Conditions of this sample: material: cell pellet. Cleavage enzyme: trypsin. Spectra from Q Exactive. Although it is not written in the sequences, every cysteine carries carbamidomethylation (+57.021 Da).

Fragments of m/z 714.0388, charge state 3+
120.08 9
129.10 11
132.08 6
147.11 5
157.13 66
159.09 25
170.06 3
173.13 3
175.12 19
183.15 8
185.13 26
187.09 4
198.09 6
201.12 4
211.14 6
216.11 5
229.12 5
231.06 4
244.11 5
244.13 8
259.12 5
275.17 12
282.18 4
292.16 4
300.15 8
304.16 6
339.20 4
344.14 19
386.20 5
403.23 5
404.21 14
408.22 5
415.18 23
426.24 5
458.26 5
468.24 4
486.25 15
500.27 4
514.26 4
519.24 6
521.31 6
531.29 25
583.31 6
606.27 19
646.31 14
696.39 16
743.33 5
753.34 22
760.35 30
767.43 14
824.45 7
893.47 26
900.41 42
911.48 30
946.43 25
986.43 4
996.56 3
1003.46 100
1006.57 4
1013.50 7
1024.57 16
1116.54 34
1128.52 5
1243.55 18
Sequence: KDEIPLAGSIIGWNDQVER
Est. probability: 99%
Molecular formula: C94H150N26O31
Theoretical neutral mass: 2139.0960 Da
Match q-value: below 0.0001
From protein: Extracellular solute-binding protein (HMPREF9195_01129, A0AA87NQK7)
Position in protein: 219-237
Measured neutral mass: 2139.095 Da
Order not shown by the fragments: K1-D2, E3-I4
Peak labels:
159.09,imm W
173.13,internal SI-28
175.12,y1
183.15,internal IP-28
201.12,internal SI
211.14,internal IP
216.11,internal GW-28
229.12,internal VE
244.11,internal GW
244.13,b2
282.18,internal PLA
292.16,b5(2+)
304.16,y2
339.20,internal PLAG
386.20,y3-17
403.23,y3
404.21,b8-17(2+)
426.24,internal PLAGS
458.26,a4
468.24,b4-18
486.25,b4
514.26,y4-17
531.29,y4
583.31,b5
646.31,y5
696.39,b6
743.33,y6-17
760.35,y6
767.43,b7
824.45,b8
893.47,b9-18
911.48,b9
946.43,y7
986.43,y8-17
996.56,a10
1003.46,y8
1024.57,b10
1116.54,y9
Probably co-isolated: AIDDIFFSDEGAK, charge 2, m/z 714.34; its peaks: y1 147.11, b2 185.13, y3 275.17, b3 300.15, b4 415.18, y5 519.24, y6 606.27, y7 753.34, y8 900.41, y9 1013.50, y10 1128.52, y11 1243.55